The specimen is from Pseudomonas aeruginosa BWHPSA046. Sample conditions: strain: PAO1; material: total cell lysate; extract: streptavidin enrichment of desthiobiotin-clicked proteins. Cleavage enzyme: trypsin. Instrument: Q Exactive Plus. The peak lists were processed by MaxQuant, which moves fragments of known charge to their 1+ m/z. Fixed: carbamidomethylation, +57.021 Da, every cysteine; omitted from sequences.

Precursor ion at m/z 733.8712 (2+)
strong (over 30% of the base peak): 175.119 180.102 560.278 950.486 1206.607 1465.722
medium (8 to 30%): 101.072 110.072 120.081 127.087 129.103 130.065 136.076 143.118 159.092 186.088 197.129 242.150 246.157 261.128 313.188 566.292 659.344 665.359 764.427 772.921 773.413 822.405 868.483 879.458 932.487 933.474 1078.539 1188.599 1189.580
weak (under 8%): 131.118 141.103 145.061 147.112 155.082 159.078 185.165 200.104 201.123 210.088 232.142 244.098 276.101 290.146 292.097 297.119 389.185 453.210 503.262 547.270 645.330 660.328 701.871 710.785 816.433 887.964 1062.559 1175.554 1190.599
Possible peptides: {"LM(+15.99)QQADVVLYDR": "very strong"}
Precursor mass error: +3.0 ppm; Backbone bonds with an ion: 10 of 11; From protein: Siroheme synthase (cysG, Q9I0M7); Taxon: Pseudomonas aeruginosa; Precursor neutral mass: 1465.728 Da; Stretches of unproven order: L1-M2
Peaks accounted for: [(175.119, "y1"), (290.146, "y2"), (453.210, "y3"), (566.292, "y4"), (665.359, "y5"), (764.427, "y6"), (879.458, "y7"), (950.486, "y8"), (1078.539, "y9"), (1206.607, "y10"), (261.128, "b2"), (389.185, "b3"), (932.487, "y8-H2O"), (933.474, "y8-NH3"), (1188.599, "y10-H2O"), (1189.580, "y10-NH3"), (197.129, "b2-CH4SO"), (701.871, "p-CH4SO^2"), (101.072, "Imm-Q"), (136.076, "Imm-Y")]